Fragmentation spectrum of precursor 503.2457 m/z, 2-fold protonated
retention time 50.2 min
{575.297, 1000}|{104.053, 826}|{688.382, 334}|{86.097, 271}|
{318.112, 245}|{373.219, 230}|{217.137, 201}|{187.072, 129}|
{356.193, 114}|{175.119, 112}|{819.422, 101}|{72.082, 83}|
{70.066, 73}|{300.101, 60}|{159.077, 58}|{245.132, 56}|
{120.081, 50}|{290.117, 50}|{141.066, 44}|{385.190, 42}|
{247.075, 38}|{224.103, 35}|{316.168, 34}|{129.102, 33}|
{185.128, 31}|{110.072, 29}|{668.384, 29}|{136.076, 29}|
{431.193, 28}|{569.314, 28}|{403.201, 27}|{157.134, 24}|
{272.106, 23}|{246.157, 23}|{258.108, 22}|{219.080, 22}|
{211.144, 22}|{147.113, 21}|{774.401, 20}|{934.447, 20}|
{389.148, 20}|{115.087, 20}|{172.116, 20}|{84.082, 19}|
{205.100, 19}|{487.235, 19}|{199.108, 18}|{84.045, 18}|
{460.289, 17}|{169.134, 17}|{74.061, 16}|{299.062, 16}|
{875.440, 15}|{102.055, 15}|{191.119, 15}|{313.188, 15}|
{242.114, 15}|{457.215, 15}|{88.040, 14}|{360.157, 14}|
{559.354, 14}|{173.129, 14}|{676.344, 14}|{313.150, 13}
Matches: {"ADMIAMPTR": "confident"}
PTMs: none; Chemical formula: C41H72N12O13S2; Matched intensity: 83%; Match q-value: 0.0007; Measured neutral mass: 1004.477 Da
Peaks accounted for: {"y1+": 175.119, "y3+": 373.219, "y5+": 575.297, "y6+": 688.382, "y7+": 819.422, "y8+": 934.447, "b2+": 187.072, "b3+": 318.112, "b4+": 431.193, "y3-NH3+": 356.193, "y4-NH3+": 487.235, "b3-H2O+": 300.101, "a2+": 159.077, "a3+": 290.117, "a4+": 403.201, "internal IA-CO": 157.134, "internal IA": 185.128, "internal PT": 199.108, "internal MI-CO": 217.137, "internal DM-CO": 219.080, "internal MI": 245.132, "internal DM": 247.075, "internal MIA": 316.168, "internal DMI": 360.157, "imm(P)": 70.066, "imm(T)": 74.061, "imm(L/I)": 86.097, "imm(D)": 88.040, "imm(M)": 104.053}

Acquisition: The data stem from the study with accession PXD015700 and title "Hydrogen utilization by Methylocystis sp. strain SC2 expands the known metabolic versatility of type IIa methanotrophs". Biological source: Methylocystis hydrogenophila. The study tests whether the type IIa methanotroph Methylocystis sp. strain SC2 can use hydrogen together with methane to raise biomass and protein yield. Cultures were grown at different CH4/O2 ratios with or without added H2, and their proteomes were compared by label-free proteomics. Sample details: strain: SC2; material: cells. The proteins had been digested by trypsin. Instrument for these spectra: Q Exactive.